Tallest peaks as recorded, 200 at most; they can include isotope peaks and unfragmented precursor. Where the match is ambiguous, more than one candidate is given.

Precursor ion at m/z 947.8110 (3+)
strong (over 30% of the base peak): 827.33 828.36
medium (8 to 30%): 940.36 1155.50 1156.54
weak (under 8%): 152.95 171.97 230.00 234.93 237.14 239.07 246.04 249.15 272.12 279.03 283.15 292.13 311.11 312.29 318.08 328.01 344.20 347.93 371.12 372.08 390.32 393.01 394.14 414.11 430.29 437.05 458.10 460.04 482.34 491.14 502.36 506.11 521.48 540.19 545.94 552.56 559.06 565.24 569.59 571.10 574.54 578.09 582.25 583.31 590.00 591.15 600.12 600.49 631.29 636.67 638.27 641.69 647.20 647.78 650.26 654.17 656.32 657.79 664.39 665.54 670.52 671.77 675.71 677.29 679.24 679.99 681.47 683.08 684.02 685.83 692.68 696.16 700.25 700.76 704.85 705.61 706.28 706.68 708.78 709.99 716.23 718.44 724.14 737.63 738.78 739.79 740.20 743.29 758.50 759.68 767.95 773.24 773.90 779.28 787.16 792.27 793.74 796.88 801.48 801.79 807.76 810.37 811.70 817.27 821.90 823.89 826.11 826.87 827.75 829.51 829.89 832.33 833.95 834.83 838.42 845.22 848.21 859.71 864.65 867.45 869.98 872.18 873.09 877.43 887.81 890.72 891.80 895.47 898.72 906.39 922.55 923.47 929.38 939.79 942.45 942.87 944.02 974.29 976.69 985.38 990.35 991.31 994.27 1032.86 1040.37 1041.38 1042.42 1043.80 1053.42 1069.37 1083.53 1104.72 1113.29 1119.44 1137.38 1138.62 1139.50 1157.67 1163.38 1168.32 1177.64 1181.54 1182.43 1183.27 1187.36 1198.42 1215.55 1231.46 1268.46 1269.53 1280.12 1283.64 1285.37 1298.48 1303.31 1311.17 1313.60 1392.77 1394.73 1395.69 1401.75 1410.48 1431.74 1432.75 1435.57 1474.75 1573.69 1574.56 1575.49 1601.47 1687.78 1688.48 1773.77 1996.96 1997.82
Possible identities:
#1 VN[Deamidated]GVTQPFHAETQYINTIPVEQQAR (high)
Matched intensity: 27%; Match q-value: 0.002; Protein match: Pyruvate dehydrogenase E1 component (pdhA, Q59097); Protein positions: 54-78; Taxon: Cupriavidus necator; Neutral mass: 2840.411 Da; Residues the ladder does not order: V1-G3, T5-Q6, P7-T12, P19-V20, E21-R25
Fragment ions:
b3 272.12
b4 371.12
b6 600.12
y5 631.29
b12++ 641.69
b7-H2O 679.24
y7 827.33
y8 940.36
y9 1041.38
y10 1155.50
y10 isotope 1156.54
y11 1268.46
y11 isotope 1269.53
b13 1410.48
b14 1573.69
b14 isotope 1574.56

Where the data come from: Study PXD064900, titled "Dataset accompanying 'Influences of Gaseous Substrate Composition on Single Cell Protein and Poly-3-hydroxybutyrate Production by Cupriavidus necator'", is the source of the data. The sample material stems from Cupriavidus necator H16. Sample conditions: strain: H16 (ATCC 17699); material: cell pellet; medium: defined minimal medium DSM 55 modified. Digestion was done with trypsin. The spectra were recorded on Orbitrap Fusion Lumos. Expect fragment mass errors of up to 0.5 m/z.